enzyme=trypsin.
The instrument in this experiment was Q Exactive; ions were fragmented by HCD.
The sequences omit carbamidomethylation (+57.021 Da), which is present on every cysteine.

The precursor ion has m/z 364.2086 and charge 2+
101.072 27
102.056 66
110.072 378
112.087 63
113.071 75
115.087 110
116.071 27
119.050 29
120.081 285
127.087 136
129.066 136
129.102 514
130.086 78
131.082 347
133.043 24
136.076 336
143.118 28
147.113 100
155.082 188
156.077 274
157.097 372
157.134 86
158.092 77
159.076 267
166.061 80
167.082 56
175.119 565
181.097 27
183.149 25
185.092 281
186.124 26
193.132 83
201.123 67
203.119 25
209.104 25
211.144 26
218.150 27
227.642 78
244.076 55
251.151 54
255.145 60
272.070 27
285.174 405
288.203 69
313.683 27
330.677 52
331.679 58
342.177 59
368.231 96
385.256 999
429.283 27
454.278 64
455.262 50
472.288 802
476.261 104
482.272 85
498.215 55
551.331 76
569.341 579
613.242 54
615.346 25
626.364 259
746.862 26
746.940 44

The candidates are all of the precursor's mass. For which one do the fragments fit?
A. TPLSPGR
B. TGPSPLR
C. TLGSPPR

Candidate B. Matched b and y ions by option: 3 for A, 9 for B and 3 for C.

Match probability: 99%
Annotation: 385.256: y3, 472.288: y4, 569.341: y5, 175.119: y1, 285.174: y5^2, 157.097: PS-28 internal, 131.082: a2, 185.092: PS internal, 159.076: b2, 626.364: y6, 155.082: GP internal, 127.087: GP-28 internal, 368.231: y3-17, 227.642: y4-18^2, 158.092: y1-17, 551.331: y5-18, 288.203: y2, 454.278: y4-18, 112.087: Imm-R-17, 167.082: PS-18 internal, 455.262: y4-17, 313.683: y6^2, 211.144: PL internal, 183.149: PL-28 internal